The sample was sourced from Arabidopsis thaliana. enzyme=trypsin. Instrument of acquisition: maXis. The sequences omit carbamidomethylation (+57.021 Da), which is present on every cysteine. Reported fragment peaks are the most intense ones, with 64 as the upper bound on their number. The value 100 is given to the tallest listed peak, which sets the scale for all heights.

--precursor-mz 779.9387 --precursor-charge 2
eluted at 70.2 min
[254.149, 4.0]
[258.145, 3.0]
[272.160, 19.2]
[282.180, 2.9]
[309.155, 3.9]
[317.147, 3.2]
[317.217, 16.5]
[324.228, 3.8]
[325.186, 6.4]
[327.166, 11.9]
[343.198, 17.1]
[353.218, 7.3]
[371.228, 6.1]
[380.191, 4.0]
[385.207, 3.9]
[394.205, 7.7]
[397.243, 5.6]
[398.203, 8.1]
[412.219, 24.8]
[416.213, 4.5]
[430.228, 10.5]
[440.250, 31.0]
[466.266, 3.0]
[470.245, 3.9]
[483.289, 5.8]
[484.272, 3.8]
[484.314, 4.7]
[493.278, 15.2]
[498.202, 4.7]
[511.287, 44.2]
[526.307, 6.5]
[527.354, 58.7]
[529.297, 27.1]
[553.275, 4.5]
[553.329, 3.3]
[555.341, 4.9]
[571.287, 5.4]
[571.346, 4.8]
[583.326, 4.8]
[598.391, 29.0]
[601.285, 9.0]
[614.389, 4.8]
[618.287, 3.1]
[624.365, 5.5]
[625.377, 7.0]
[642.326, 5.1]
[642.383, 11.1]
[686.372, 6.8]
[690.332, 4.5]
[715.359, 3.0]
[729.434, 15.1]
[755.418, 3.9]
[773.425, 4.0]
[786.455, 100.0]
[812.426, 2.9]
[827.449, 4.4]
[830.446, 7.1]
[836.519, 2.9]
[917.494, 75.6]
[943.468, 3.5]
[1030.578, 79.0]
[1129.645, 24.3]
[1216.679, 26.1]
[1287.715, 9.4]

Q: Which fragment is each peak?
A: 254.149 (b3-H2O), 258.145 (int(ASV)), 272.160 (b3), 282.180 (int(API)), 317.217 (y3), 324.228 (int(PIL)), 325.186 (b4-H2O), 343.198 (b4), 371.228 (int(LASV)), 412.219 (b5-H2O), 430.228 (b5), 511.287 (b6-H2O), 527.354 (y5), 529.297 (b6), 598.391 (y6), 614.389 (a7), 624.365 (b7-H2O), 642.383 (b7), 729.434 (y7), 755.418 (b8-H2O), 773.425 (b8), 786.455 (y8), 812.426 (b9-H2O), 830.446 (b9), 917.494 (y9), 943.468 (b10-H2O), 1030.578 (y10), 1129.645 (y11), 1216.679 (y12), 1287.715 (y13)

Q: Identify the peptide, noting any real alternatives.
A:
- SALASVIMGMAPILGK 99%

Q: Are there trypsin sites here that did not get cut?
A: There are none.

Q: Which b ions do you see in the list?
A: b3, b4, b5, b6, b7, b8 and b9.

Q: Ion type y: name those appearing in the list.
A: y3, y5, y6, y7, y8, y9, y10, y11, y12 and y13.